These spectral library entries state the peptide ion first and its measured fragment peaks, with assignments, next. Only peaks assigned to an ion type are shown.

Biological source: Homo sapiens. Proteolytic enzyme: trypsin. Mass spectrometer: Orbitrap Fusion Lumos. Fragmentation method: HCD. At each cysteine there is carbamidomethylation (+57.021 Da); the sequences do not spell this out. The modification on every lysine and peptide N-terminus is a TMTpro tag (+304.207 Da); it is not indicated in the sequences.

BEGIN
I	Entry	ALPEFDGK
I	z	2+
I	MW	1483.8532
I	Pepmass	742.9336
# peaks
120.0806: 5 <imm(F)>
305.2139: 21 <whole tag>
348.2564: 11 <a(1)>
376.2515: 71 <b(1)>
451.3200: 41 <y(1)>
461.3410: 12 <a(2)>
489.1981: 4 <PEFD internal>
489.3357: 72 <b(2)>
508.3417: 52 <y(2)>
623.3691: 13 <y(3)>
687.4354: 4 <a(4)>
715.4305: 13 <b(4)>
733.9284: 4 <parent-H2O++>
770.4366: 19 <y(4)>
862.4995: 6 <b(5)>
899.4797: 5 <y(5)>
977.5262: 30 <b(6)>
996.5325: 100 <y(6)>
1034.5496: 6 <b(7)>
1109.6163: 19 <y(7)>
END
Conf.: high